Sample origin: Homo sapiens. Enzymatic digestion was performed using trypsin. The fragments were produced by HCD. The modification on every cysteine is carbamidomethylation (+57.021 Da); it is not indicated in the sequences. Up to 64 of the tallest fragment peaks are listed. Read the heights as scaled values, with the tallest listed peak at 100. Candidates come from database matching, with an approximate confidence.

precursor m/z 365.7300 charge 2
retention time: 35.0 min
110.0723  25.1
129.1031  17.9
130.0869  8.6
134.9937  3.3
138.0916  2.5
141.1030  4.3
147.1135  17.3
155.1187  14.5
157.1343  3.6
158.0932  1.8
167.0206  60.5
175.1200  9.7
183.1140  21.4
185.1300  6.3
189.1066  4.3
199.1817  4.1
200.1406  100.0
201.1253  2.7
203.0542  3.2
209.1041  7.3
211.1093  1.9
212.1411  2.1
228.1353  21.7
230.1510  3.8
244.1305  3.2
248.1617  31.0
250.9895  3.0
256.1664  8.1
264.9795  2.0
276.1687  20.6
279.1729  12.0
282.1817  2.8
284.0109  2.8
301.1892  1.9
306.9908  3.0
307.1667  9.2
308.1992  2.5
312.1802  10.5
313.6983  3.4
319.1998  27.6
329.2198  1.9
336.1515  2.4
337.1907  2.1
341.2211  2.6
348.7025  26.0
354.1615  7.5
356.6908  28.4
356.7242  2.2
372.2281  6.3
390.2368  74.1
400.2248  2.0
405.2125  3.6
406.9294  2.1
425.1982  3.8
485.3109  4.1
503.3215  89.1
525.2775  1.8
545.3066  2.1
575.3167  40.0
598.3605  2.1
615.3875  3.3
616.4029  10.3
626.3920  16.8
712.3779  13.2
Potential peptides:
1. NLIAATK 0.99
Modified residues: none | Molecular formula: C32H59N9O10 | Precursor error: +9.5 ppm | Backbone bonds with an ion: 6 of 6 | Order not fixed by the main ion series: none
Marked peaks: {"129.1031": "y1-H2O", "130.0869": "y1-NH3", "147.1135": "y1", "157.1343": "int. IA-CO", "185.1300": "int. IA", "200.1406": "a2", "211.1093": "b2-NH3", "228.1353": "b2", "230.1510": "y2-H2O", "244.1305": "int. AAT", "248.1617": "y2", "256.1664": "int. IAA", "301.1892": "y3-H2O", "319.1998": "y3", "341.2211": "b3", "356.7242": "precursor-H2O^2+", "372.2281": "y4-H2O", "390.2368": "y4", "485.3109": "y5-H2O", "503.3215": "y5", "616.4029": "y6"}